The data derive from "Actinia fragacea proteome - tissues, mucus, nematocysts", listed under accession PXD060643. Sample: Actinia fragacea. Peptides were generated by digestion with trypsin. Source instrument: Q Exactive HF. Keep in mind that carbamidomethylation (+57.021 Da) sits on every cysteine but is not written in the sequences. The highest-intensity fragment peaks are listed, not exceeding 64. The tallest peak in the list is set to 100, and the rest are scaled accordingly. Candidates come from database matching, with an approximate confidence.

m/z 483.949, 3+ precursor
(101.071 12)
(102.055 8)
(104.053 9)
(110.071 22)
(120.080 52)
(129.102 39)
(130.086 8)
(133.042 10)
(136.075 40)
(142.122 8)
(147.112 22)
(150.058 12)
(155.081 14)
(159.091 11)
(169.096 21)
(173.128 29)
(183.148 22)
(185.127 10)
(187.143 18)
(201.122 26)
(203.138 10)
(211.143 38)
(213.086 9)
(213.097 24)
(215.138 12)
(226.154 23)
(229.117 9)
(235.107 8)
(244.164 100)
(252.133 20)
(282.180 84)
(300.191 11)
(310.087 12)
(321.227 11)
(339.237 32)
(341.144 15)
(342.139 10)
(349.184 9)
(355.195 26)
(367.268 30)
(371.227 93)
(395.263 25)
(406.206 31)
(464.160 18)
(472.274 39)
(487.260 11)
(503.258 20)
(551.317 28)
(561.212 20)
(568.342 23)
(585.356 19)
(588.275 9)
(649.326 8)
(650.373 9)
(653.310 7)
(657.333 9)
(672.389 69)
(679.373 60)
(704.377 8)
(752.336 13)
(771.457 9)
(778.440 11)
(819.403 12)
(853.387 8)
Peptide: KPLPDQVSIVEPK
Certainty: 0.99
Chemical formula: C66H112N16O20 | Calculated mass: 1448.8239 Da | Bond coverage: 9 of 12 | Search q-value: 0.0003 | Source protein: 40S ribosomal protein S3 (LOC116301252, A0A6P8IHX1) | Measured neutral mass: 1448.825 Da
Annotation: {"imm. Q": 101.071, "imm. E": 102.055, "y1-H2O+": 129.102, "y1-NH3+": 130.086, "y1+": 147.112, "b2+": 226.154, "y2+": 244.164, "internal VSI-H2O": 282.180, "internal VSI": 300.191, "b3-H2O+": 321.227, "b3+": 339.237, "internal PDQ": 341.144, "y3-H2O+": 355.195, "y4+": 472.274, "b5+": 551.317, "y5+": 585.356, "y6+": 672.389, "b6+": 679.373, "y7+": 771.457, "b7+": 778.440}